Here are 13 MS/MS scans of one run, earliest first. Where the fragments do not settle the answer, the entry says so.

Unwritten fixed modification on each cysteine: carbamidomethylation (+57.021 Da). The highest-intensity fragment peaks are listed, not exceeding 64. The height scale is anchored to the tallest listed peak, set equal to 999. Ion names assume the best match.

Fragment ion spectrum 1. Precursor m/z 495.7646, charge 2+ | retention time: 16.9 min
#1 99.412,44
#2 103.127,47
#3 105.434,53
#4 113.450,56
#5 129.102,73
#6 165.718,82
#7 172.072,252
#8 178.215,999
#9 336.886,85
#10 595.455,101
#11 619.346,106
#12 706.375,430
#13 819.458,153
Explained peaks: 619.346: y4 | 706.375: y5 | 819.458: y6 | 172.072: b2 | 129.102: y1-H2O
Match: GNLSK(gg)ETK
Confidence: fairly high, 85%
Error: +0.5 ppm
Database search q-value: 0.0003
Observed mass: 989.515 Da

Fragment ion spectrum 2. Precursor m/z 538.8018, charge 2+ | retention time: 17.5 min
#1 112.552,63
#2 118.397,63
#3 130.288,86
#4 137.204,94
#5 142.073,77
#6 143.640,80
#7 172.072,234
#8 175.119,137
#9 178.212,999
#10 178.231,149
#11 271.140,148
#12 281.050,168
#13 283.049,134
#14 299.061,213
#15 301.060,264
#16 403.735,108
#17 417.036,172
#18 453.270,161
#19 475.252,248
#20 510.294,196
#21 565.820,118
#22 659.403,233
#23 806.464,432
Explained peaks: 175.119: y1 | 806.464: y5 | 403.735: y5++ | 453.270: y6++ | 510.294: y7++ | 172.072: b2 | 271.140: b3
Match: GNVFK(gg)NKR
Confidence: medium, 70%
Other contenders: GNVFKNK(gg)R [very low, 30%]
Localization is not certain.
Observed mass: 1075.589 Da

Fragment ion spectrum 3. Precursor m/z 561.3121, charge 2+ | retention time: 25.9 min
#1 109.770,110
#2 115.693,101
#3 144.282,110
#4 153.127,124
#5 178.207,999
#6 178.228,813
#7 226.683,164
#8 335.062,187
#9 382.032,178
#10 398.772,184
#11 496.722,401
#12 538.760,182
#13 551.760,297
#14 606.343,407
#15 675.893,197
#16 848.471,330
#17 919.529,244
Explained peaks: 606.343: y6 | 848.471: y7 | 919.529: y8
Match: TTAK(gg)LSTSAK
Confidence: fairly high, 85%
Error: +0.8 ppm
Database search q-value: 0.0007
Observed mass: 1120.610 Da

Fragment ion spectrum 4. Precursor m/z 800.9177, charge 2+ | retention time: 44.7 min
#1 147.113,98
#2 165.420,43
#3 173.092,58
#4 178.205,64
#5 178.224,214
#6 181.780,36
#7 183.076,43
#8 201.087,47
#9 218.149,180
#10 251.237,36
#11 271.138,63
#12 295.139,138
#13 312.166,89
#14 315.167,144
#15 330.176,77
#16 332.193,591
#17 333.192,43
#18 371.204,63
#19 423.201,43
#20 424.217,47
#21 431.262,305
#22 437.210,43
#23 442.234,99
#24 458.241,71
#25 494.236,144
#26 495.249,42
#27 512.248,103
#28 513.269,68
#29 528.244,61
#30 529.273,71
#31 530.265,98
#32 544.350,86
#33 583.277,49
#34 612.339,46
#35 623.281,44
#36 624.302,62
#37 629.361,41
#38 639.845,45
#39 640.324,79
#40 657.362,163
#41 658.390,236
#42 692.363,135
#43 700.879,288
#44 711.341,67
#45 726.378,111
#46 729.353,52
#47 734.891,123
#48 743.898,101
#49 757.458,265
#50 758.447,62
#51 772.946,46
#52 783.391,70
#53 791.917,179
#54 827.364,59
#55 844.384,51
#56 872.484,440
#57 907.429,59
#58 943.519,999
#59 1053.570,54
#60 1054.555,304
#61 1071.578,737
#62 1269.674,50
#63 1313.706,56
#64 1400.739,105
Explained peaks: 147.113: y1 | 218.149: y2 | 332.193: y3 | 431.262: y4 | 544.350: y5 | 658.390: y6 | 757.458: y7 | 872.484: y8 | 943.519: y9 | 1071.578: y10 | 1313.706: y11 | 657.362: y11++ | 1400.739: y12 | 700.879: y12++ | 201.087: b2 | 729.353: b6 | 844.384: b7 | 315.167: y3-NH3 | 1053.570: y10-H2O | 1054.555: y10-NH3 | 692.363: y12-NH3++ | 183.076: b2-H2O | 512.248: b4-H2O | 711.341: b6-H2O | 173.092: a2 | 791.917: p-H2O++ | 312.166: internal SK(gg)-H2O | 330.176: internal SK(gg) | 371.204: internal K(gg)Q | 529.273: internal ASK(gg)Q
Match: EASK(gg)QADVNLVNAK
Confidence: high, 99%
Error: -0.5 ppm
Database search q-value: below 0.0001
Observed mass: 1599.821 Da

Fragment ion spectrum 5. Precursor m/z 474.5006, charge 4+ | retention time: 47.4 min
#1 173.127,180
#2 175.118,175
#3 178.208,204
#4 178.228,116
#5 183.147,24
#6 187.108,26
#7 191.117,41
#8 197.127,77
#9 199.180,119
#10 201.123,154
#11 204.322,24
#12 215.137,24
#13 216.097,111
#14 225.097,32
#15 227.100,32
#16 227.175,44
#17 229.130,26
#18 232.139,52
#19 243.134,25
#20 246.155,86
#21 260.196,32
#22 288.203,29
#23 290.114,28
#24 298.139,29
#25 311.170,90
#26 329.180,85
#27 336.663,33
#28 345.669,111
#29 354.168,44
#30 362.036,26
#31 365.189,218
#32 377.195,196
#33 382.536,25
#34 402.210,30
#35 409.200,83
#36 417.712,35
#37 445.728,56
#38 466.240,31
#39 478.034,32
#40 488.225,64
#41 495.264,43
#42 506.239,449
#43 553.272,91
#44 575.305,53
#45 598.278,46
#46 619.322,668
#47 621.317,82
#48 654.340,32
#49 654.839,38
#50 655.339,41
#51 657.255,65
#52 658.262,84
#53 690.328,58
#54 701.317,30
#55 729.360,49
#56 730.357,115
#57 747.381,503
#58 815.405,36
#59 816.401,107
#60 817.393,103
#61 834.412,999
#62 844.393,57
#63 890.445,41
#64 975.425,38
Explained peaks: 175.118: y1 | 466.240: y4 | 553.272: y5 | 690.328: y6 | 345.669: y6++ | 402.210: y7++ | 890.445: y8 | 445.728: y8++ | 495.264: y9++ | 336.663: y6-H2O++
Match: K(gg)DIKGSYVSIHSSGFR
Confidence: medium, 80%
Other contenders: KDIK(gg)GSYVSIHSSGFR [very low, 10%]
Localization is not certain.
Observed mass: 1893.973 Da

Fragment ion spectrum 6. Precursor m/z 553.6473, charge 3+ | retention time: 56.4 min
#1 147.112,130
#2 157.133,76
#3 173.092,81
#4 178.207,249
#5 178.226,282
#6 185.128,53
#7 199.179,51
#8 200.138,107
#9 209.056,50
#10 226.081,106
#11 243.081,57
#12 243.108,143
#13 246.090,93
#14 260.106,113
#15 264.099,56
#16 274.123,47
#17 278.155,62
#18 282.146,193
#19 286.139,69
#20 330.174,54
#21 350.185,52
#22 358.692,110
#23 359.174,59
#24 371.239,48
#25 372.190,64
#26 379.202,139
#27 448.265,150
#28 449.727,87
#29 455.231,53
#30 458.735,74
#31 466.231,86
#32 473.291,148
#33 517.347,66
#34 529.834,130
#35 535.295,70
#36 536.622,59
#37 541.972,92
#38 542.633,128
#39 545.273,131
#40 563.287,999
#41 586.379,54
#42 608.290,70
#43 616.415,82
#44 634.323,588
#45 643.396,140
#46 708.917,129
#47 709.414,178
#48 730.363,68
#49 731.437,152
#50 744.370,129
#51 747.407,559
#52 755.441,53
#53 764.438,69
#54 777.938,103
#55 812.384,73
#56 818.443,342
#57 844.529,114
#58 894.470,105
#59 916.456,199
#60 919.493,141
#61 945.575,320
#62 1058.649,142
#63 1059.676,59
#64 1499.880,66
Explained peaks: 147.112: y1 | 517.347: y3 | 616.415: y4 | 731.437: y5 | 844.529: y6 | 945.575: y7 | 473.291: y7++ | 1058.649: y8 | 529.834: y8++ | 586.379: y9++ | 643.396: y10++ | 708.917: y11++ | 243.108: b2 | 371.239: y2-H2O | 764.438: y12-NH3++ | 226.081: b2-NH3 | 359.174: internal MNL | 709.414: y11++ isotope
Match: NQMNLLTLDVKK(gg)K
Confidence: medium, 65%
Other contenders: NQMNLLTLDVK(gg)KK [very low, 25%]; NQMNLLTLDVKKK(gg) [very low, 10%]
Localization is not certain.
Observed mass: 1657.920 Da

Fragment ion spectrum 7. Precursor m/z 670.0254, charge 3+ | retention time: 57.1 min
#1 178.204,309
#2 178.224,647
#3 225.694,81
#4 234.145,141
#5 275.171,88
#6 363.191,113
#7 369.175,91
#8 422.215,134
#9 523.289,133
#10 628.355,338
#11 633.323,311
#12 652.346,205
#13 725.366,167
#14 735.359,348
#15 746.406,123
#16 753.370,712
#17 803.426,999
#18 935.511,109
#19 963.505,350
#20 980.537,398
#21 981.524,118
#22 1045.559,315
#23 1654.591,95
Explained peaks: 275.171: y2 | 633.323: y5 | 746.406: y6 | 803.426: y7 | 1045.559: y8 | 523.289: y8++ | 628.355: y10++ | 422.215: b5 | 753.370: b8 | 963.505: b10 | 735.359: b8-H2O | 935.511: a10
Match: LGGHGPSFPLK(gg)GITEQQK
Confidence: fairly high, 90%
Error: +0.3 ppm
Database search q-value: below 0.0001
Observed mass: 2007.054 Da

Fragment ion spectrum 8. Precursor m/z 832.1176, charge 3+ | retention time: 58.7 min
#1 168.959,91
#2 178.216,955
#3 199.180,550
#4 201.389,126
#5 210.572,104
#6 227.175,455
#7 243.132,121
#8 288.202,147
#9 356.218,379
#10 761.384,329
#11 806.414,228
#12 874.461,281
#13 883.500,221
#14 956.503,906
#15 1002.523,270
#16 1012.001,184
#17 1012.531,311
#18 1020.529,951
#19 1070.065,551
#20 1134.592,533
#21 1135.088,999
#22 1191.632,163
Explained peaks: 288.202: y2 | 761.384: y6 | 874.461: y7 | 1002.523: y8 | 956.503: y16++ | 1020.529: y17++ | 1070.065: y18++ | 1134.592: y19++ | 227.175: b2 | 356.218: b3 | 883.500: b8 | 199.180: a2 | 243.132: internal LE | 1135.088: y19++ isotope
Match: LLEVQGSRPGK(gg)NVQLTENEIR
Confidence: fairly high, 90%
Error: +0.4 ppm
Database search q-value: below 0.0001
Observed mass: 2493.331 Da

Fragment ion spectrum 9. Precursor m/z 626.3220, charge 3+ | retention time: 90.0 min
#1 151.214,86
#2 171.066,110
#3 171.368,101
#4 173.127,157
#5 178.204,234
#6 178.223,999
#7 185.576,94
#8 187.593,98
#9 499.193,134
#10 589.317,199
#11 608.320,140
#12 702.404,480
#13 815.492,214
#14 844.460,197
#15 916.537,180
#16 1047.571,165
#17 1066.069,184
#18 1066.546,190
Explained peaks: 589.317: y5 | 702.404: y6 | 815.492: y7 | 916.537: y8 | 1047.571: y9 | 499.193: b5-H2O
Match: QDAAMK(gg)AMTILLEEAK
Confidence: fairly high, 90%
Error: +0.4 ppm
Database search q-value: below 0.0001
Observed mass: 1875.944 Da

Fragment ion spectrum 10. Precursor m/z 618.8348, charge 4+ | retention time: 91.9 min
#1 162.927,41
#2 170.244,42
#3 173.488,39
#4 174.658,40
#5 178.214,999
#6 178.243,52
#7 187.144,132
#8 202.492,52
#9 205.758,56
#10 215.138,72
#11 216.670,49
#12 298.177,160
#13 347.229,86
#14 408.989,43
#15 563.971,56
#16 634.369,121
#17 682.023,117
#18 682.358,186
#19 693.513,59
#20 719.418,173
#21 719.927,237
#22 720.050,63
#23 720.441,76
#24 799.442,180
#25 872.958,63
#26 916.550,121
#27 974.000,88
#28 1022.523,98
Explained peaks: 347.229: y3 | 916.550: y7 | 634.369: y10++ | 719.418: y12++ | 799.442: y13++ | 872.958: y14++ | 974.000: y16++ | 1022.523: y17++ | 682.023: y17+++ | 215.138: b2 | 298.177: b3-H2O | 187.144: a2 | 682.358: y17+++ isotope | 719.927: y12++ isotope
Match: LTTLPSDFCGLTHLVK(gg)LDLSK
Confidence: fairly high, 90%
Error: +0.3 ppm
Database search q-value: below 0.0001
Observed mass: 2471.310 Da

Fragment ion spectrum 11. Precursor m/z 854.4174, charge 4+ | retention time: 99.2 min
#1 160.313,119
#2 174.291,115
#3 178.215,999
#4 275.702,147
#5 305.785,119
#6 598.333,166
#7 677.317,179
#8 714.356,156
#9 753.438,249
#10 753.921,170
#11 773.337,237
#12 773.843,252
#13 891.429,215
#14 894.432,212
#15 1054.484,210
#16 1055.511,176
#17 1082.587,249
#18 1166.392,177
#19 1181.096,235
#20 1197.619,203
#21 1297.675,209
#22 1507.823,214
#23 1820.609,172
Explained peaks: 753.438: y7 | 1082.587: y10 | 1197.619: y11 | 753.921: y14++ | 1181.096: y21++ | 891.429: b7 | 1054.484: b8
Match: TGNK(gg)YNVYPTYDFACPIVDSIEGVTHALR
Confidence: low, 60%
Observed mass: 3413.640 Da

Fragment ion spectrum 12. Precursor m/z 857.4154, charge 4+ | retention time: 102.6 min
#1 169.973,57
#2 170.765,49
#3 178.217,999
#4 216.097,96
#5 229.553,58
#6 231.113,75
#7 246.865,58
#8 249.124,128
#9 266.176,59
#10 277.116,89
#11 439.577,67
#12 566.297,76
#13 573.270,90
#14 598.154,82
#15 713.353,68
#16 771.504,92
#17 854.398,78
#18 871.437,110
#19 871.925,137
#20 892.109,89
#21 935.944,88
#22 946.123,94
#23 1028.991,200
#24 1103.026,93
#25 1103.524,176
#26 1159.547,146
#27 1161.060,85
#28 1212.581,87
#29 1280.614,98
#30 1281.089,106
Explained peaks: 566.297: y5 | 713.353: y6 | 871.437: y15++ | 935.944: y16++ | 1028.991: y18++ | 1159.547: y20++ | 1280.614: y21++ | 946.123: y23+++ | 277.116: b2 | 573.270: b5-H2O | 249.124: a2
Match: EFTNVYIK(gg)NFGEEVDDESLKELFSQFGK
Confidence: fairly high, 90%
Error: +0.6 ppm
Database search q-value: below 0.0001
Observed mass: 3425.632 Da

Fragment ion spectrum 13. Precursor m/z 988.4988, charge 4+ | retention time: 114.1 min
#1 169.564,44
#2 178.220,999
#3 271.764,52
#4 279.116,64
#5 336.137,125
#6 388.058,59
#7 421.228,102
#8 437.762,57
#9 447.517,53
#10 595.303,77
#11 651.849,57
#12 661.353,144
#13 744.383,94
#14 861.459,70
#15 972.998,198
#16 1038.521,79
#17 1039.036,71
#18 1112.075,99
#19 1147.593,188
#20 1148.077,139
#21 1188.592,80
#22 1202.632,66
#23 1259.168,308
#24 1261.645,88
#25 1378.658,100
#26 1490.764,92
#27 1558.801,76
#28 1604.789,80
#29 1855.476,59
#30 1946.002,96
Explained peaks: 661.353: y7 | 861.459: y9 | 1147.593: y12 | 1490.764: y14 | 972.998: y18++ | 1038.521: y19++ | 1188.592: b11 | 1558.801: b15
Match: TGCVDLTITNLLEGAVAFMPEDITK(gg)GTQSLPTASASK
Confidence: low, 60%
Observed mass: 3949.966 Da

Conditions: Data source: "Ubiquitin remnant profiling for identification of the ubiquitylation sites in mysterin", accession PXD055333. Taxon: Homo sapiens. Recorded for this sample: strain: HEK293T; material: cells; genotype: mysterin RING finger and ATPase mutant (H4014N/K2426A/K2775A) overexpression; extract: K-ε-GG ubiquitin remnant peptide enrichment. Protein cleavage by trypsin. The instrument in this experiment was Orbitrap Fusion Lumos; ions were fragmented by HCD.